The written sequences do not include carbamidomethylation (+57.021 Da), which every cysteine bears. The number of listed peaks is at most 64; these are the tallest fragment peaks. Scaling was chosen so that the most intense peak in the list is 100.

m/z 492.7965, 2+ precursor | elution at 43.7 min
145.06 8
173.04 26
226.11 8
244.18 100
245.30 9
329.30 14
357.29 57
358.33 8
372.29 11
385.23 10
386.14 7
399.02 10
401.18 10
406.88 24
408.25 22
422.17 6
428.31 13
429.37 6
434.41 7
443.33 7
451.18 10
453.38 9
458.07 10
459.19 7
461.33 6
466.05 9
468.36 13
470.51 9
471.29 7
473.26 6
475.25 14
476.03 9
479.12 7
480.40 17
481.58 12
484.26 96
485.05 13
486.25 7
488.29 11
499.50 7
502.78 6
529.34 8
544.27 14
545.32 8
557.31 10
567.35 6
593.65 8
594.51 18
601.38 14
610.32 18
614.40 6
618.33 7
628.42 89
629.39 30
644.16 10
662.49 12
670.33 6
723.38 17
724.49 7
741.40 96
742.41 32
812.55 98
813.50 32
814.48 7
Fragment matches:
  244.18 y2 or b3
  812.55 y8
  741.40 y7
  484.26 prec-18(2+)
  628.42 y6
  357.29 y3 or b4
  742.41 y7 M+1
  813.50 y8 M+1
  629.39 y6 M+1
  173.04 b2
  406.88 y8(2+)
  610.32 b7-18
  723.38 b8-18 or y7-18
  329.30 a4
  468.36 b5-18
  428.31 y4
  557.31 b6
  529.34 a6
  226.11 b3-18
  145.06 a2
  499.50 y5
  486.25 b5
Peptide: TAALEAAIPK
Match probability: 99%
Formula: C44H77N11O14; Monoisotopic mass: 983.5651 Da; Explained intensity: 67%; Bond coverage: 5 of 9; Observed mass: 983.578 Da

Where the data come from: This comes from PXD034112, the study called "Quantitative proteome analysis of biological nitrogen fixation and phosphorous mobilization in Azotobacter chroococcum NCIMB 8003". Label-free quantitative proteomics of the free-living diazotroph Azotobacter chroococcum grown under nitrogen-fixing (diazotrophic) and/or phosphorus-mobilizing conditions. Cells were sampled at matched growth and consumption rates to compare proteome changes between conditions. The dataset was later reanalysed to test how statistical methods affect functional enrichment. The sample: organism: Azotobacter chroococcum; strain: NCIMB 8003; material: cells. The protease used was trypsin. Measured on Orbitrap Fusion (CID). MS2 resolution: low (0.5 m/z tolerance).